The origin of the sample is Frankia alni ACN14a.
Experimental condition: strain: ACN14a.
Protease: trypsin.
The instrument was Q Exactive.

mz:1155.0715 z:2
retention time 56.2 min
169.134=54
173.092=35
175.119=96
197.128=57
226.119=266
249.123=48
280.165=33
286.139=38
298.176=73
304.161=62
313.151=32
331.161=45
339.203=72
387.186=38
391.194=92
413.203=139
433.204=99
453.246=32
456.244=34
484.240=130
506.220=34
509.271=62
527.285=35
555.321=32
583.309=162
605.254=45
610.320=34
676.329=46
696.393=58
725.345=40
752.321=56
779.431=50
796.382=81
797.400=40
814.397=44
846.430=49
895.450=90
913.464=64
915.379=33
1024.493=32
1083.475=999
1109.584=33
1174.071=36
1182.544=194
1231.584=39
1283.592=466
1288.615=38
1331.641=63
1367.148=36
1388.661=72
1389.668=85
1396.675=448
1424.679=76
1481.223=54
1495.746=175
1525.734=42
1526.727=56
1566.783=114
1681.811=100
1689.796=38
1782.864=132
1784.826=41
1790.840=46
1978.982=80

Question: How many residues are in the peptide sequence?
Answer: The peptide has 22 residues.

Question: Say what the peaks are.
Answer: y9 at 1083.475 | y11 at 1283.592 | y12 at 1396.675 | y10 at 1182.544 | y13 at 1495.746 | int PVTDAV at 583.309 | int PVTD at 413.203 | y16 at 1782.864 | int PVTDA at 484.240 | y14 at 1566.783 | y15 at 1681.811 | y3 at 433.204 | y1 at 175.119 | b10-H2O at 895.450 | b9-H2O at 796.382 | y18 at 1978.982 | int TPV at 298.176 | b10 at 913.464 | b6-H2O at 509.271 | y2 at 304.161 | int PV at 197.128 | y6 at 752.321 | int PV-CO at 169.134 | b4 at 331.161 | y5 at 605.254 | b9 at 814.397 | b8-H2O at 725.345 | int VTDA at 387.186 | int DAV at 286.139 | b2 at 173.092 | b6 at 527.285 | b7-H2O at 610.320 | y7 at 915.379 | b12-H2O at 1109.584 | int TPV-H2O at 280.165 | b4-H2O at 313.151

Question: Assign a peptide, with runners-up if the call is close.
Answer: ATGTPVTDAVITVPAYFGDEER
Match confidence: very high, 99%
Looks chimeric with: EFPQLNASLDVEAGTVTYHGEENLGIAVDSER/3 at m/z 1154.23, with y3 at 391.194 | y4 at 506.220 | y6 at 676.329 | y8 at 846.430 | y12 at 1331.641 | y13 at 1388.661 | y14 at 1525.734